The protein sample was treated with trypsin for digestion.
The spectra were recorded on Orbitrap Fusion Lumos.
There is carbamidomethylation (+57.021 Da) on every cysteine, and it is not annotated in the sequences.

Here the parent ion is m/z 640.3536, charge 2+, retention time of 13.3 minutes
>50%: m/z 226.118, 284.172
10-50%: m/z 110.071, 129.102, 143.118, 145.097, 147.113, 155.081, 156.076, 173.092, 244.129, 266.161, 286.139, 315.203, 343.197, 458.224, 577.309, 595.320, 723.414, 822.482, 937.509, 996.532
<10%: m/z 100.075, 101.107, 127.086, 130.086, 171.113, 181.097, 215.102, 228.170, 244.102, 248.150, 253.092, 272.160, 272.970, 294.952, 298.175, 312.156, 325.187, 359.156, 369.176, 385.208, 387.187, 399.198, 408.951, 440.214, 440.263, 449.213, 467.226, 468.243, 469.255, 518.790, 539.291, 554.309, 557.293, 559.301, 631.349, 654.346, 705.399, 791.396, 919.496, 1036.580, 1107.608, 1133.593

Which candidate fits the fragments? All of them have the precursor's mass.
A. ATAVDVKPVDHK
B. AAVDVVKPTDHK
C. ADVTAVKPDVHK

Pick A, ATAVDVKPVDHK. Counting the matched b and y ions gives 19 for A, 5 for B and 12 for C.

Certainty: 99%
Fragment matches:
147.11  y1+
284.17  y2+
399.20  y3+
595.32  y5+
723.41  y6+
822.48  y7+
937.51  y8+
469.26  y8++
1036.58  y9+
518.79  y9++
1107.61  y10+
554.31  y10++
173.09  b2+
244.13  b3+
343.20  b4+
458.22  b5+
557.29  b6+
996.53  b10+
1133.59  b11+
129.10  y1-H2O+
130.09  y1-NH3+
266.16  y2-H2O+
577.31  y5-H2O+
705.40  y6-H2O+
919.50  y8-H2O+
155.08  b2-H2O+
226.12  b3-H2O+
325.19  b4-H2O+
440.21  b5-H2O+
145.10  a2+
315.20  a4+
631.35  precursor-H2O++
143.12  int. AV-CO
171.11  int. AV
215.10  int. VD
228.17  int. VK
253.09  int. DH
272.16  int. TAV
286.14  int. AVD
312.16  int. PVD
385.21  int. AVDV
387.19  int. TAVD
449.21  int. PVDH
101.11  imm(K)
110.07  imm(H)